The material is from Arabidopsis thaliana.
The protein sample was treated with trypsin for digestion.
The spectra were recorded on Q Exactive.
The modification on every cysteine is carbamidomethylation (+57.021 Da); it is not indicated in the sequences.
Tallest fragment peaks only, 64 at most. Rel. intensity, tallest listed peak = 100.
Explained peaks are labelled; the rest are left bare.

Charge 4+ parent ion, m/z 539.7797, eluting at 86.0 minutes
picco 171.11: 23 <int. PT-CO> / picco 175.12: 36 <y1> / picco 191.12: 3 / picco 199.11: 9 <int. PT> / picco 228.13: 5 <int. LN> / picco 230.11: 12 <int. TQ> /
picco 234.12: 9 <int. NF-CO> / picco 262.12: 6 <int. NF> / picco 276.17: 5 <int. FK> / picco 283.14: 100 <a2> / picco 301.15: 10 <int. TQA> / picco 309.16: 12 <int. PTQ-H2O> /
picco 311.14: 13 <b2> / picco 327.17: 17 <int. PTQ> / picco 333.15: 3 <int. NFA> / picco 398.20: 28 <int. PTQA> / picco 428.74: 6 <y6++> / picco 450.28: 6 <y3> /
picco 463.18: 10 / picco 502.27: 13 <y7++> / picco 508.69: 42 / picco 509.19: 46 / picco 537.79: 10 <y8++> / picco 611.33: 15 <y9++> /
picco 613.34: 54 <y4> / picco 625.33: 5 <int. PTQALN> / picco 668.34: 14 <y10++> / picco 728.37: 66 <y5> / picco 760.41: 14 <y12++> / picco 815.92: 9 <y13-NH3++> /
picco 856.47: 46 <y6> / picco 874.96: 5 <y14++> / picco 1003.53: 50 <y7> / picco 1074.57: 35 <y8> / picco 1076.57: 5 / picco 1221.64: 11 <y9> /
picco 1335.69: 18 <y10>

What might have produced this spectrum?
YFPTQALNFAFKDYFKR
Match confidence: 99%

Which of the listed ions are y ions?
y1, y3, y4, y5, y6, y7, y8, y9, y10, y12 and y14.

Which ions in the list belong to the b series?
b2.

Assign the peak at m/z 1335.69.
m/z 1335.69 represents y10, namely the last 10 residues (NFAFKDYFKR), charge 1+.